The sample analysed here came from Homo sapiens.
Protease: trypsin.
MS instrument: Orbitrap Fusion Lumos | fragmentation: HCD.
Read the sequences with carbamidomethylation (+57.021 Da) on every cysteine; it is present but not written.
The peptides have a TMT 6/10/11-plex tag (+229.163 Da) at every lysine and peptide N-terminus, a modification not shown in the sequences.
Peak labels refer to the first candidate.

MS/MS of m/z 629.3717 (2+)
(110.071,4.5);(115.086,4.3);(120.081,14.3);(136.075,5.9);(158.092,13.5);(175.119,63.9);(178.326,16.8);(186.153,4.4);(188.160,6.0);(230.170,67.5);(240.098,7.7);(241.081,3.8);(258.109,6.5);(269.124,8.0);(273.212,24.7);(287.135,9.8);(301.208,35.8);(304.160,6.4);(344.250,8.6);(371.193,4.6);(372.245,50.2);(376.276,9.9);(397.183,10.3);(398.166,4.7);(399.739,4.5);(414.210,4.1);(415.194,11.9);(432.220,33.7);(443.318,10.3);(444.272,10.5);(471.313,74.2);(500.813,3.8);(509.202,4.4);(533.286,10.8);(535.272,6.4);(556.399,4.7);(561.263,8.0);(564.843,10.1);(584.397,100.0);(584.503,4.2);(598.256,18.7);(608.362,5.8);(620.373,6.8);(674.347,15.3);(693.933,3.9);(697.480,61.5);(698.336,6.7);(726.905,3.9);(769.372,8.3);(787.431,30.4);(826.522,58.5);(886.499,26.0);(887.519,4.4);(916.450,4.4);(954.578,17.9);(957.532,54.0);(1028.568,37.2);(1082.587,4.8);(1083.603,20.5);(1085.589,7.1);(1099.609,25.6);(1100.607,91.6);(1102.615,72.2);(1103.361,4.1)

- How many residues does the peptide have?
  Residues: 9.

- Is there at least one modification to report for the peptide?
  Negative.

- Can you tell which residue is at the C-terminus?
  The residue is arginine (R).

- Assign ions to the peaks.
  158.092,y1-NH3
175.119,y1
230.170,intact tag
240.098,internal EQ-H2O
258.109,internal EQ
273.212,a1
287.135,y2-NH3
301.208,b1
304.160,y2
344.250,a2
371.193,internal LEQ
372.245,b2
414.210,y3-H2O
415.194,y3-NH3
432.220,y3
443.318,a3
471.313,b3
556.399,a4
561.263,y4
584.397,b4
620.373,precursor-H2O^2+
674.347,y5
697.480,b5
787.431,y6
826.522,b6
886.499,y7
954.578,b7
957.532,y8

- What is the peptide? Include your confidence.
  AAVLLEQER, near certain

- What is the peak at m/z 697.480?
  For m/z 697.480, the assignment is b5: the first 5 residues (AAVLL), charge 1+.

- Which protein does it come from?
  Splicing factor 3B subunit 2 (SF3B2, Q13435), residues 184 to 192.

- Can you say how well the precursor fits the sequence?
  The expected m/z is 629.3718, making the error -0.2 ppm.

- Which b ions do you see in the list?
  b1, b2, b3, b4, b5, b6 and b7.